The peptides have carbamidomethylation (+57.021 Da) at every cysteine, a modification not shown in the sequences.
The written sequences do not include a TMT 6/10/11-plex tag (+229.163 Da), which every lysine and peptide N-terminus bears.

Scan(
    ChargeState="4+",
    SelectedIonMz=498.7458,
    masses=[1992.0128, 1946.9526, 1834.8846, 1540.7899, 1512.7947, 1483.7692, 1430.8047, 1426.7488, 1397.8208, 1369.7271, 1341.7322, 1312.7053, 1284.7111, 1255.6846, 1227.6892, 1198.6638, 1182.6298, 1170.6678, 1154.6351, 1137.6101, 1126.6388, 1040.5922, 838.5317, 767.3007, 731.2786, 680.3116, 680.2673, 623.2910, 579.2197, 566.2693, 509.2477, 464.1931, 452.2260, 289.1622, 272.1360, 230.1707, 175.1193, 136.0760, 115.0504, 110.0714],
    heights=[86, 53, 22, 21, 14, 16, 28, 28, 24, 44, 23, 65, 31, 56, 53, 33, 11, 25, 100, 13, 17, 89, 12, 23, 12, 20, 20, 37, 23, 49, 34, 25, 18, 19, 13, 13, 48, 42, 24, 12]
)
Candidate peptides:
1) KHGGSDNASTDCER - 99%
Modified residues: only the fixed ones
Formula: C73[13C]8H132N24[15N]2O30S
Share of listed intensity explained: 38%
Source protein: Nardilysin (NRDC, O43847)
Observed mass: 1990.954 Da
Order taken from the database: K1-G4, S5-D6, C12-E13
Fragment annotation:
110.0714: immonium H
175.1193: y1
230.1707: cleaved tag
464.1931: y3
579.2197: y4
680.2673: y5
767.3007: y6
838.5317: b4
1040.5922: b6
1126.6388: a7
1137.6101: b7-17
1154.6351: b7
1284.7111: a9
1312.7053: b9

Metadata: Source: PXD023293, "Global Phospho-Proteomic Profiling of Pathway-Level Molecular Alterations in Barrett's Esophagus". This one is from Homo sapiens. Conditions of this sample: material: esophageal biopsy; multiplexed: Barrett's esophagus, paired adjacent normal and non-Barrett's control biopsies. The digesting enzyme was trypsin. These spectra were measured on Q Exactive HF-X. Where isotope peaks gave a fragment's charge, it was converted to its singly charged m/z.